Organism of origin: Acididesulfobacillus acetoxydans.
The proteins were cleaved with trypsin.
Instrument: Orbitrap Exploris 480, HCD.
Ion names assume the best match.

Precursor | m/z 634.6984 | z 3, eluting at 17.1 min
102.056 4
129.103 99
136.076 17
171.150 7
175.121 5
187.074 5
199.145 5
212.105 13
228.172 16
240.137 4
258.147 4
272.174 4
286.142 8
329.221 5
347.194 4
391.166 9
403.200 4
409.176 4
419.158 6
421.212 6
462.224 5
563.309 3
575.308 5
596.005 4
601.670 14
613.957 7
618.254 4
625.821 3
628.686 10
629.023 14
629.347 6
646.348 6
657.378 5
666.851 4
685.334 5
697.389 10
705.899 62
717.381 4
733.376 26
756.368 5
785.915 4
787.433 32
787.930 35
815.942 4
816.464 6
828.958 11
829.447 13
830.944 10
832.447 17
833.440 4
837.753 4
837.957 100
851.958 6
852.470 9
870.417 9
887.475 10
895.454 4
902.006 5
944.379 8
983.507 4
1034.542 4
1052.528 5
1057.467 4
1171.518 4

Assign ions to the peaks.
- 837.957: y14++
- 705.899: y12++
- 787.930: y13++ iso1
- 787.433: y13++
- 136.076: Y immonium
- 228.172: b2
- 601.670: y15+++
- 629.023: precursor-NH3+++
- 829.447: y14-NH3++
- 828.958: y14-H2O++
- 628.686: precursor-H2O+++
- 697.389: y12-NH3++
- 175.121: y1
- 329.221: b3
- 657.378: y11++
- 902.006: y15++
- 102.056: E immonium
- 272.174: y2
- 666.851: b11++

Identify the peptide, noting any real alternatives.
VKTYPPERDVFGLKPR, very high